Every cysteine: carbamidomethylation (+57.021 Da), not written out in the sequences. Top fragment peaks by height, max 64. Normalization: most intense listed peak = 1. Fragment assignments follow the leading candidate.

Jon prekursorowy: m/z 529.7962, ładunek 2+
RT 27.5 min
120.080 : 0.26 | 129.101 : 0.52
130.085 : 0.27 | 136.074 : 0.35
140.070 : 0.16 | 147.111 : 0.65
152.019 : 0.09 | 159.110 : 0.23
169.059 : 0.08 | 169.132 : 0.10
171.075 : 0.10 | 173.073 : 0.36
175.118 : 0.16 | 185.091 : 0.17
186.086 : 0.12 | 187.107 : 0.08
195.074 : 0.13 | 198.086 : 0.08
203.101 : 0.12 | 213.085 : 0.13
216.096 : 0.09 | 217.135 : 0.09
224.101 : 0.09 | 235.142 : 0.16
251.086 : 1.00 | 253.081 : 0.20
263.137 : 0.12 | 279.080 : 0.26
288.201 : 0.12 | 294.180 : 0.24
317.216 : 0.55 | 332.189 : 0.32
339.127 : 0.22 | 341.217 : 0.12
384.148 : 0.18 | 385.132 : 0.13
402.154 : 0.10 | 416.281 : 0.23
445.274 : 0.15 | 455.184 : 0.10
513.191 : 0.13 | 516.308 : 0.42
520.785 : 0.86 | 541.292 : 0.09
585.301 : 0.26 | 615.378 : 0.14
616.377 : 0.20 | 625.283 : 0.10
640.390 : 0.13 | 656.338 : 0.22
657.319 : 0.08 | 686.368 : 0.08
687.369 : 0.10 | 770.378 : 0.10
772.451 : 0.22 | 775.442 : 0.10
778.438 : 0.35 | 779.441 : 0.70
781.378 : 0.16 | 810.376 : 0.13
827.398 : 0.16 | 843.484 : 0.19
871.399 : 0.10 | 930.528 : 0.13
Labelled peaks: 147.11 (y1) | 416.28 (y4) | 772.45 (y7) | 843.48 (y8) | 930.53 (y9) | 216.10 (b2) | 402.15 (b4) | 129.10 (y1-H2O) | 130.09 (y1-NH3) | 640.39 (y6-NH3) | 198.09 (b2-H2O) | 384.15 (b4-H2O) | 385.13 (b4-NH3) | 513.19 (b5-NH3) | 625.28 (b6-H2O) | 520.79 (precursor-H2O++)
Best match: QSADQLLGVK
Confidence: 99%
Elemental formula: C45H79N13O16; Mass error: +1.0 ppm; Matched intensity: 29%; Cleavages seen: 6 of 9; Precursor neutral mass: 1057.578 Da

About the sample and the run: Peptides were generated by digestion with trypsin. Precursors were fragmented using HCD; instrument: Orbitrap Exploris 480.